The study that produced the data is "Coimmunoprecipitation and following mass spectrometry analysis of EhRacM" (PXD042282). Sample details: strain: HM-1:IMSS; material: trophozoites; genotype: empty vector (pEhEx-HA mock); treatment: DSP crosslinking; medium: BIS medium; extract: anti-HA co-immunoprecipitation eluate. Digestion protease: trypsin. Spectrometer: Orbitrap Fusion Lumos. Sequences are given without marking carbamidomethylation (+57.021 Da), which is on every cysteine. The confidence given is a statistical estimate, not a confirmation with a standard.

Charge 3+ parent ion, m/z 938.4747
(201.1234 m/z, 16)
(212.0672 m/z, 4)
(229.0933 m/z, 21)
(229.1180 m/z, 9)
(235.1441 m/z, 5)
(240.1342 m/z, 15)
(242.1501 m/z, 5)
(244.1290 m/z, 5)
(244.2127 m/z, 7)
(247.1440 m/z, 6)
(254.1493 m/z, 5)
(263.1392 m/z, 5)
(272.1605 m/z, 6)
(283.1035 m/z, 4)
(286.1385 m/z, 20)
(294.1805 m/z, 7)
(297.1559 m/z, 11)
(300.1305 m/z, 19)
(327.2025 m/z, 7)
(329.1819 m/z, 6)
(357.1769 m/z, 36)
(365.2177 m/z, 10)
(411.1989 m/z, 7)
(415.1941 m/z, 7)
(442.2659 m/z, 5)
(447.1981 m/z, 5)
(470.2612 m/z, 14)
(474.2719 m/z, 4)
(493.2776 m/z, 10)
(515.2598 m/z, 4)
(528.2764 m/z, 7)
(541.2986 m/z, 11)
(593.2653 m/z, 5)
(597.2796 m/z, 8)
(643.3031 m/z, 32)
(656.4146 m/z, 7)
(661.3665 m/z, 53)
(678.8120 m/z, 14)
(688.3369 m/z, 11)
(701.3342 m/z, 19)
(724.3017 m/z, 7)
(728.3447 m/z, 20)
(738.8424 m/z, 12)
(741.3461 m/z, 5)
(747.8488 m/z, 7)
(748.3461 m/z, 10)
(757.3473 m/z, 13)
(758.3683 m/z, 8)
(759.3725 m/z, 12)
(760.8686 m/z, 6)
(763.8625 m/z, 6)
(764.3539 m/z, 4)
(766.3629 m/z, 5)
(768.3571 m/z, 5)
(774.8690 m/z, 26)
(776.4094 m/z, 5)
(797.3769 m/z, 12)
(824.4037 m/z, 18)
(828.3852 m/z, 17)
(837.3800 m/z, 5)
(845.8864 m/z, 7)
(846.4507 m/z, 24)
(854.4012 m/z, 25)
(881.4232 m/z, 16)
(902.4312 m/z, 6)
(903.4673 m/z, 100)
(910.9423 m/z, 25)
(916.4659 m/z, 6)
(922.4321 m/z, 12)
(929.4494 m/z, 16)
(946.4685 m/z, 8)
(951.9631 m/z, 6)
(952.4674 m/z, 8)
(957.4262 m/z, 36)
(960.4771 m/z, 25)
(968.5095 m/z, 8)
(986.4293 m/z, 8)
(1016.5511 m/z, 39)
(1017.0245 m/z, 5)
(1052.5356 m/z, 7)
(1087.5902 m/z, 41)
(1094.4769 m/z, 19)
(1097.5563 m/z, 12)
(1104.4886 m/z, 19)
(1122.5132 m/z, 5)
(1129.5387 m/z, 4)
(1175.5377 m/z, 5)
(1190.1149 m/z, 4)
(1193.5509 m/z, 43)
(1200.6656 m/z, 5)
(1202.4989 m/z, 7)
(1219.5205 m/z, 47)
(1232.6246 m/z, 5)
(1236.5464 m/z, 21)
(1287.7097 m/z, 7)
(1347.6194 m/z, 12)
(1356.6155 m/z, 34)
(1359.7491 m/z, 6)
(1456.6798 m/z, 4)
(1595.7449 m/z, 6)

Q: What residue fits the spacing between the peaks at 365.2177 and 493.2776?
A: The residue mass of glutamine (Q) is 128.0586, which matches the gap of 128.0599.

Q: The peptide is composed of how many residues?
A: The peptide is 28 residues long.

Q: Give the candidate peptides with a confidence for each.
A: DLGAIAM[Oxidation]AYGDVYVASIALGANPAQAFK
Estimated probability: 0.99

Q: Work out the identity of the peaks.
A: y9 903.4673 | y6 661.3665 | b12 1193.5509 | y11 1087.5902 | y10 1016.5511 | b4 357.1769 | b13 1356.6155 | y8 846.4507 | b3 286.1385 | b11 1094.4769 | a2 201.1234 | b5 470.2612 | b9 922.4321 | b8 759.3725 | b6 541.2986 | int PAQ 297.1559 | b7 688.3369 | y4 493.2776 | y3 365.2177 | b2 229.1180 | y13 1287.7097 | y2 294.1805 | int NPAQ 411.1989 | a4 329.1819 | int ASI 272.1605 | y4 2+ 247.1440 | b16-H2O 1595.7449 | y12 1200.6656 | int VY 263.1392 | int ASI-H2O 254.1493 | int LGA 242.1501 | int VY-CO 235.1441 | a5 442.2659 | b12-H2O 1175.5377 | int PAQAF 515.2598

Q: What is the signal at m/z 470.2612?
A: Peak m/z 470.2612 -> b5: the first 5 residues (DLGAI), charge 1+.

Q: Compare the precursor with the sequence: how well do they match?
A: Taking 938.4775 as the calculated m/z, the error equals -2.9 ppm.